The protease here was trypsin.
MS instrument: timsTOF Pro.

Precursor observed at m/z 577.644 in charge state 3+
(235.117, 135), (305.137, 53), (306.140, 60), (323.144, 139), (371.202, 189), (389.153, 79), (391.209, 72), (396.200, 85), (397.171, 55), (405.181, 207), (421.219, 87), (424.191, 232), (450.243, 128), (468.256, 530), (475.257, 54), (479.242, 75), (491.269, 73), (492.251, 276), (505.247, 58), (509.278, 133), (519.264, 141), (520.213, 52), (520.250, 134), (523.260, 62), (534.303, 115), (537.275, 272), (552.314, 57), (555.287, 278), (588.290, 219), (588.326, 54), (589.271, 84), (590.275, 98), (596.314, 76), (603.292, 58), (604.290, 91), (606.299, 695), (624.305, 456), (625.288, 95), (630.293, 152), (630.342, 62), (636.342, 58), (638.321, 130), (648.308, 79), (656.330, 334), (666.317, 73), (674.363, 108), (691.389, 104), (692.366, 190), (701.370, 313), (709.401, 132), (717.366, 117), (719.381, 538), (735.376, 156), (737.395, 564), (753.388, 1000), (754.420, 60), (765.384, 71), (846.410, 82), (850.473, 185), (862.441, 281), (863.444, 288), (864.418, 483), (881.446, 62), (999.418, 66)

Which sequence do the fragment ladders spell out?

At charge 3+, a precursor m/z of 577.644 gives a neutral mass of 1729.910 Da.

Reading from the C-terminal end, the y series starts at water plus a proton (19.018):
y? 371.202: +352.184 = an unresolved gap
y? 468.256: +97.054 = P
y? 555.287: +87.031 = S
y? 656.330: +101.043 = T
y? 753.388: +97.058 = P
y? 881.446: +128.058 = Q
Intact peptide (MH+) less the final y ion: 849.47 = an unresolved gap

Reading the b ions from the N-terminus, with a proton (1.007) as the start:
b? 323.144: +322.137 = an unresolved gap
b? 424.191: +101.047 = T
b? 537.275: +113.084 = L/I
b? 624.305: +87.030 = S
b? 737.395: +113.090 = L/I
b? 850.473: +113.078 = L/I

Putting the steps together: <gap 322.137>TLSLLQPTSP<gap 352.184>. This is not a full sequence. I and L are not distinguished.

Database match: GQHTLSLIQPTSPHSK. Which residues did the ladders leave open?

322.137: GQH, 322.139 by calculation
352.184: HSK, 352.186 by calculation
Whole peptide: calculated 1729.911 Da, measured 1729.910.

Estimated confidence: 0.99
Marked peaks:
- int(PH), 235.117
- b3-H2O, 305.137
- b3, 323.144
- y3, 371.202
- a4, 396.200
- b4, 424.191
- y4-H2O, 450.243
- y4, 468.256
- a5, 509.278
- b5-H2O, 519.264
- b5-NH3, 520.250
- b5, 537.275
- y5, 555.287
- a6, 596.314
- b6-H2O, 606.299
- b6, 624.305
- y6-H2O, 638.321
- y6, 656.330
- b7-H2O, 719.381
- y7-H2O, 735.376
- b7, 737.395
- y7, 753.388
- b8, 850.473
- y8-H2O, 863.444
- y8-NH3, 864.418
- y8, 881.446